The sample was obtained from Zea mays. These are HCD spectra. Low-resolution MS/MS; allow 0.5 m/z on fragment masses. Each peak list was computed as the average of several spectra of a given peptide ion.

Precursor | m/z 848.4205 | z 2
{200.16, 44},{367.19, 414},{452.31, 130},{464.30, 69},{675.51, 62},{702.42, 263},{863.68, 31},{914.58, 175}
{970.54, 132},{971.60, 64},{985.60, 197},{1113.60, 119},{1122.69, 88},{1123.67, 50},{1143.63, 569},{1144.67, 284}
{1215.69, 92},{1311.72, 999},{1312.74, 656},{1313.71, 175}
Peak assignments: 452.31 [y_4], 702.42 [y_6 +SY], 914.58 [y_8 +VL], 985.60 [y_9 +A], 1143.63 [y_11 +GT], 1311.72 [y_13 +PA], 367.19 [b_4-H2O], 464.30 [b_5-H2O], 863.68 [b_10-H2O], 1144.67 [y_11 iso1], 1312.74 [y_13 iso1]
Assignment: EPGTPAGTAVLSYYGGR
Reliability: strong, 90%
Molecular formula: C75H114N20O25
Calculated monoisotopic mass: 1694.8264 Da
Matched intensity: 82%
Stretches of unproven order: E1-T4, P5-A6, G7-T8, V10-L11, S12-Y13, Y14-R17